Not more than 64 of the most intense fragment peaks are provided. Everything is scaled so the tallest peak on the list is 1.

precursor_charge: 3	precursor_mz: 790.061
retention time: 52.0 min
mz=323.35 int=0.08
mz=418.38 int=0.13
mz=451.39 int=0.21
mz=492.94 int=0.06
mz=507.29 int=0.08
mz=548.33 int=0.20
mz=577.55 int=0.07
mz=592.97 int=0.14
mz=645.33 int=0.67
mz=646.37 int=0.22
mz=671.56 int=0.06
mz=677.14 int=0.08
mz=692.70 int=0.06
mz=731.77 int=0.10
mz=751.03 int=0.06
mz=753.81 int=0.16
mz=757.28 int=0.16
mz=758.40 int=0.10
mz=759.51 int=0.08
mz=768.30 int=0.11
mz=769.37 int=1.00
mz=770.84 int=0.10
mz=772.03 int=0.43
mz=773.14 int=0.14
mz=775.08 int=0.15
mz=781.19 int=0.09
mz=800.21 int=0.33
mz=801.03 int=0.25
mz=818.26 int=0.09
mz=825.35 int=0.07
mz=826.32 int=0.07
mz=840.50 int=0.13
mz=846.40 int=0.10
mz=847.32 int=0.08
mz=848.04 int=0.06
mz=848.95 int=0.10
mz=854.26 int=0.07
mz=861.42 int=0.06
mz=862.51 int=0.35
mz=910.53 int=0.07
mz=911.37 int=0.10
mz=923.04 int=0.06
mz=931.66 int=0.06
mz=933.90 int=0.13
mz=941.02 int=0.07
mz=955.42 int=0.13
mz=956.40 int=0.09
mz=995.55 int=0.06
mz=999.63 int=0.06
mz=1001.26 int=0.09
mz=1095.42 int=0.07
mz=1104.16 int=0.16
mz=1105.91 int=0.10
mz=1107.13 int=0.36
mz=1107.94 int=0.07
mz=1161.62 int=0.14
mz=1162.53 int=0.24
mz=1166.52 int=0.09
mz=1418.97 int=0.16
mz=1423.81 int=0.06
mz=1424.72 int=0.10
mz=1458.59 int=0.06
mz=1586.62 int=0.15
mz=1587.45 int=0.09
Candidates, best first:
1. [+304.2071]-SDFDPGQDT[+27.9949]YQHPPK[+304.2071] - 85%
Backbone bonds with an ion: 8 of 14 | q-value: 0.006 | Taxon: Mus musculus | Stretches of unproven order: S1-D2, F3-D4, P5-D8, T9-Y10
Peak identities: 323.35 = y3++, 451.39 = y1+, 507.29 = b2+, 548.33 = y2+, 592.97 = y7-H2O++, 645.33 = y3+, 646.37 = y3+ iso1, 769.37 = b4+, 800.21 = y11++, 848.95 = y12-H2O++, 862.51 = b12++, 910.53 = y5+, 911.37 = b13++, 931.66 = y13++, 1166.52 = b8+, 1458.59 = b10+, 1586.62 = b11+, 1587.45 = b11+ iso1

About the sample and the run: Source organism: Mus musculus. Recorded for this sample: material: liver; mixed channels: liver from 8 mouse strains (129S1/SvImJ, A/J, C57BL/6J, CAST/EiJ, NOD/ShiLtJ, NZO/HlLtJ, PWK/PhJ, WSB/EiJ). Digested with trypsin. Recorded with CID fragmentation (instrument: Orbitrap Eclipse). Expect fragment mass errors of up to 0.5 m/z.